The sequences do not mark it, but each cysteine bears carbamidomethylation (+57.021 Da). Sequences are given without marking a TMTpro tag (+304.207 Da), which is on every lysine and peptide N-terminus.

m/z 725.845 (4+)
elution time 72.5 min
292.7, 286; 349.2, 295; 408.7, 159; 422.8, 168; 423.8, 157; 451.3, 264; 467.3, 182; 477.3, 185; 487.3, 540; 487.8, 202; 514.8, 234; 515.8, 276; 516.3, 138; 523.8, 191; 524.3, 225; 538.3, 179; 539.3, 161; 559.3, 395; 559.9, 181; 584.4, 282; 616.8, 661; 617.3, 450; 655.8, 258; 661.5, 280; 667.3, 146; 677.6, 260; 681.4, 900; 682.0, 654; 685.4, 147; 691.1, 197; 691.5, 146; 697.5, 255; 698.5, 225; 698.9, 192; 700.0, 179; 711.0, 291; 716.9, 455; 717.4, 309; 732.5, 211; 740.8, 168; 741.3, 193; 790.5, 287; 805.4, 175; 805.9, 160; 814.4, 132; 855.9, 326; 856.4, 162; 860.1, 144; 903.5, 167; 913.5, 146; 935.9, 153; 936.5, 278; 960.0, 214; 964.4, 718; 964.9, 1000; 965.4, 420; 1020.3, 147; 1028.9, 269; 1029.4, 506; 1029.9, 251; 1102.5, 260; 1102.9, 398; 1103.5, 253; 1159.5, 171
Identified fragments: {"y12^2": 655.8, "y14^2": 741.3, "y15^2": 805.4, "y16^2": 855.9, "y17^2": 935.9, "y18^2": 964.9, "y19^2": 1029.4, "y20^2": 1102.9, "y21^2": 1159.5, "b3": 584.4, "b3^2": 292.7, "b4": 697.5, "b4^2": 349.2, "b5^2": 422.8, "b6^2": 487.3, "b7^2": 515.8, "b10^2": 711.0, "y6 or y14-NH3^2": 732.5}
Ranked matches:
  HAALFEGCTEGISESGAFTFHDGR | confident, 99%
Mods: only the fixed ones
Formula: C120[13C]7H187N33[15N]2O41S
Calculated monoisotopic mass: 2899.3520 Da
Matched intensity: 32%
Cleavages seen: 9 of 23
From protein: Peptidase (KY5_6824, A0A291QJU0)
Protein's organism: Streptomyces formicae
Measured neutral mass: 2899.351 Da

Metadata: The sample material stems from Streptomyces formicae. The sample: material: whole-cell biomass; medium: SFM agar; time: 5 days growth. Digest: trypsin. Tandem mass spectra were obtained on Orbitrap Eclipse by means of CID fragmentation. Fragment tolerance: 0.5 m/z.